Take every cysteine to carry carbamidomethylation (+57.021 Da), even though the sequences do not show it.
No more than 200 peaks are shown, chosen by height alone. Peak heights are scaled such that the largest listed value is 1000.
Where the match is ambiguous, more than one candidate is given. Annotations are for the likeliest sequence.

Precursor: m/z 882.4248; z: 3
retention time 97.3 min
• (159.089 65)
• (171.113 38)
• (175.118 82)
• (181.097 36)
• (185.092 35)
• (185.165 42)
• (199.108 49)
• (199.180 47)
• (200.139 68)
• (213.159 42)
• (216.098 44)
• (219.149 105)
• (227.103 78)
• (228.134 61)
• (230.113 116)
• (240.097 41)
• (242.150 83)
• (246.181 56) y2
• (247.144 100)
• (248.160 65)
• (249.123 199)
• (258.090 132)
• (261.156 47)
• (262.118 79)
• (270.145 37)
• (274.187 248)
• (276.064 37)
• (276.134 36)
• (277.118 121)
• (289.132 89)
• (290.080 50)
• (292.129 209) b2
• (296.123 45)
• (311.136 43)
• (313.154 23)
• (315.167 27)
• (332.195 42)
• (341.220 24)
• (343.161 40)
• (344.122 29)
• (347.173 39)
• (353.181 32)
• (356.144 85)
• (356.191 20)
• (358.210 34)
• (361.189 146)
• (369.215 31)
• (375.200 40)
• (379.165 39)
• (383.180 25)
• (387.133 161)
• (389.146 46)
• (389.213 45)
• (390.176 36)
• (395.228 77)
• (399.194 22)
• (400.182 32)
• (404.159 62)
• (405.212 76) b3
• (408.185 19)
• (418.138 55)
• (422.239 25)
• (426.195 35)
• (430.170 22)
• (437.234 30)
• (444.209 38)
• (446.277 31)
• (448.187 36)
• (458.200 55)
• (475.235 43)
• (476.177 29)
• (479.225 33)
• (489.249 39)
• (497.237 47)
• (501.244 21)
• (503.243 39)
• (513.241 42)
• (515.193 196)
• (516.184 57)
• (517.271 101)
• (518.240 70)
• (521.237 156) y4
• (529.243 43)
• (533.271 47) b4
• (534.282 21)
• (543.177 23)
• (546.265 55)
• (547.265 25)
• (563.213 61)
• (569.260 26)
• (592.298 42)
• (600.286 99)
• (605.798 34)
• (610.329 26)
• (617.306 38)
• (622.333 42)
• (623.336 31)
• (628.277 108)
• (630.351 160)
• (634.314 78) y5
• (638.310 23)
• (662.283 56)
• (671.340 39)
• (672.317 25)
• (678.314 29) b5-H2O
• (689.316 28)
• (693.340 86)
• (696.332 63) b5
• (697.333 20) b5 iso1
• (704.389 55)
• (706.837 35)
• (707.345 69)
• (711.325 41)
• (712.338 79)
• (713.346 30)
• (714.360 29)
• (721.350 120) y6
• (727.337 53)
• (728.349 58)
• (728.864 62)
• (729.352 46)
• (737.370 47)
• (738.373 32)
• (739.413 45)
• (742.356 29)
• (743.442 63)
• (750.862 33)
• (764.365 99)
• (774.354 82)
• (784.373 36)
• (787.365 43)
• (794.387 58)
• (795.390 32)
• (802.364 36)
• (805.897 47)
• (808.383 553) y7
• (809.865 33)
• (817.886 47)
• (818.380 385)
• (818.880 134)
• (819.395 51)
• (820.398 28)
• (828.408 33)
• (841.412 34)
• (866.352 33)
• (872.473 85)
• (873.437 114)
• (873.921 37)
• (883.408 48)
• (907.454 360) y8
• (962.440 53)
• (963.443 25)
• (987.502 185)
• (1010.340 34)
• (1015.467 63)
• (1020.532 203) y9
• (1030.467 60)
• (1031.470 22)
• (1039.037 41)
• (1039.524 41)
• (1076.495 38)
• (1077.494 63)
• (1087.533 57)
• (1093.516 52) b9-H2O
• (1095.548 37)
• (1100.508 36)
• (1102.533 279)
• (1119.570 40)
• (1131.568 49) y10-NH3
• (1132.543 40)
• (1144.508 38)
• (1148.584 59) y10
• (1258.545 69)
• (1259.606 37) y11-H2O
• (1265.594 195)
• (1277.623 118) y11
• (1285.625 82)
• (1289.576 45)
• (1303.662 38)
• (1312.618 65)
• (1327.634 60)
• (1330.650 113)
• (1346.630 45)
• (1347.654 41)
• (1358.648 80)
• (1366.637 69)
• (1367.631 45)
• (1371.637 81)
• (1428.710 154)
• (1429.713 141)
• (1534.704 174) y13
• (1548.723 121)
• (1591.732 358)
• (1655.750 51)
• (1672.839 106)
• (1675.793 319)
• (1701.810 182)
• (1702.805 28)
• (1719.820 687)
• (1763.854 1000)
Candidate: YQLQYNTSIPCEQLVSSLCDVK (firm)
Mods: only the fixed ones
Matched intensity: 16%
Bond coverage: 14 of 21
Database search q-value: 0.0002
Protein: Proteasome subunit alpha type (g.11720, A0A1B6GUW9)
Protein positions: 97-118
Measured neutral mass: 2644.253 Da
Order not shown by the fragments: Y1-Q2, N6-I9, P10-C11, C19-D20, V21-K22

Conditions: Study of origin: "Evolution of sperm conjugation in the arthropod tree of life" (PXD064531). Enzyme: trypsin. Tandem mass spectra were obtained on Orbitrap Fusion Lumos.